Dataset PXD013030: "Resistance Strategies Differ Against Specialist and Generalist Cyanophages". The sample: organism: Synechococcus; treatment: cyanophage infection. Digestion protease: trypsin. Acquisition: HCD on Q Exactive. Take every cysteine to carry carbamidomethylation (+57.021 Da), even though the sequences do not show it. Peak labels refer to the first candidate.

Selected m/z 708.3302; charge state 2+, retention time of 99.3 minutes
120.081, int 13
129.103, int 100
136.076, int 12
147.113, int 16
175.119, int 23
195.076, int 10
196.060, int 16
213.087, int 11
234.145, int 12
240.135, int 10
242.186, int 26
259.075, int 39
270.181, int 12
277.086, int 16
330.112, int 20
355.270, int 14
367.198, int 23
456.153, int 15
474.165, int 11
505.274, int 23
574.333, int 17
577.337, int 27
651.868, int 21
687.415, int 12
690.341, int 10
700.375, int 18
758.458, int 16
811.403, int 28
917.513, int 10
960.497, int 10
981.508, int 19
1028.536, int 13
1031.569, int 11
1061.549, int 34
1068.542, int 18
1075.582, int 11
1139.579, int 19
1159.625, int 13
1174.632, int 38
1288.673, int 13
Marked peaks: 129.103 y1-H2O, 259.075 b2-H2O, 811.403 y7, 577.337 y5, 367.198 y3, 330.112 b3-H2O, 981.508 y9, 1139.579 y11, 1068.542 y10, 277.086 b2, 147.113 y1, 136.076 immonium Y, 474.165 b5-H2O, 1075.582 y11-CH4SO, 213.087 b2-CH4SO, 917.513 y9-CH4SO
Candidates, best first:
* EM[+15.9949]ASGLSM[+15.9949]PIGYK - 99%
Elemental formula: C60H98N14O21S2
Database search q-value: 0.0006
Precursor neutral mass: 1414.646 Da
Order taken from the database: E1-M2, G5-L6, S7-M8, P9-I10, G11-Y12
Further peaks fit a co-eluting peptide: KEQCLALGTQLR, charge 2, m/z 708.88; its peaks: 175.119 y1, 574.333 y5, 687.415 y6, 758.458 y7, 1031.569 y9, 1159.625 y10, 1288.673 y11